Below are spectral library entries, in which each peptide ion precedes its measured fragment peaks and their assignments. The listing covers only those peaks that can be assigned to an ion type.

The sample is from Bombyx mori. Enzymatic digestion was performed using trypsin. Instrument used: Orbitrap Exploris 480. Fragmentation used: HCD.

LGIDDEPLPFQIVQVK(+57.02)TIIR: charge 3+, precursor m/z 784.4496
171.1134 235 b2
175.1196 501 y1
286.1409 131 int(GID)
360.1062 134 int(DDE)
373.1888 563 int(PFQ)
399.2266 172 b4
401.1669 128 int(GIDD)
457.1557 137 int(DDEP)
486.2744 225 int(LPFQ)
502.3344 152 y4
585.3392 126 int(PFQIV)
687.4570 278 y5
701.4379 116 y11++
749.9619 999 y12++
786.5239 302 y6
806.5102 104 y13++
853.4359 133 b8
855.0286 321 y14++
914.5836 674 y7
1013.6513 745 y8
1126.7407 423 y9
1254.8002 220 y10
1401.8740 117 y11
1498.9165 567 y12
Posterior probability: 90%